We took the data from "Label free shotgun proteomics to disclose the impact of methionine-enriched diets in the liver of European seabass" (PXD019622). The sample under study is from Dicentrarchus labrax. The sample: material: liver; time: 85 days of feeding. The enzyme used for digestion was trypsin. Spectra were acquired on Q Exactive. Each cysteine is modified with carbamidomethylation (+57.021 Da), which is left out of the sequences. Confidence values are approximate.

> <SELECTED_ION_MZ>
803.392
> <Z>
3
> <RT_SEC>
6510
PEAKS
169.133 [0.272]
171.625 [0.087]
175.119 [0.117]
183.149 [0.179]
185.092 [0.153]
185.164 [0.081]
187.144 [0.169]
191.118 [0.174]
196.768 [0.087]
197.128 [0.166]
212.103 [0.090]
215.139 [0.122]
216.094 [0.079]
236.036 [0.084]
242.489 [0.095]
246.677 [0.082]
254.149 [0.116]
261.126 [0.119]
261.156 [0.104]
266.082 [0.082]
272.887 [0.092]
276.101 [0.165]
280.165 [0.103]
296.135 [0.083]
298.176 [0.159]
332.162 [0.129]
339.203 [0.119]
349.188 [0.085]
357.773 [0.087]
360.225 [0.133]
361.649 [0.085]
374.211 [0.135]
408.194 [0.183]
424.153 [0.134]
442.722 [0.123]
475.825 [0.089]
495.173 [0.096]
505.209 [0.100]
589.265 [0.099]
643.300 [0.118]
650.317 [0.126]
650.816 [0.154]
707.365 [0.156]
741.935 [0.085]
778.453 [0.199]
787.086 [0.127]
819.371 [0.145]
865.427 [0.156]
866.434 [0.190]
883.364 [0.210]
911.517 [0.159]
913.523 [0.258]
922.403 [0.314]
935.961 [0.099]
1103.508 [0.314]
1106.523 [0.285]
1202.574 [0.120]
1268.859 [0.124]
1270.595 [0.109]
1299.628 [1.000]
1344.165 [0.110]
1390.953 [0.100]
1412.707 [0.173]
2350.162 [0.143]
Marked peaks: 175.119: y1, 643.300: y5, 1103.508: y10, 1202.574: y11, 1299.628: y12, 650.317: y12^2, 1412.707: y13, 332.162: b3, 589.265: b5, 883.364: b7, 819.371: b7-CH4SO, 254.149: int. PVG, 374.211: int. M(+15.99)IL, 408.194: int. FM(+15.99)I, 424.153: int. EFM(+15.99), 650.816: y12^2+i
First choice: LAM(+15.99)QEFM(+15.99)ILPVGAANFHEAMR
Conf.: fairly confident, 90%
Monoisotopic mass: 2407.1487 Da
Intensity explained: 34%
Bonds covered: 9 of 20
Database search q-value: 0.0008
Residues whose order the peaks leave open: L1-M3, Q4-E5, F6-M7, G12-F16, H17-M20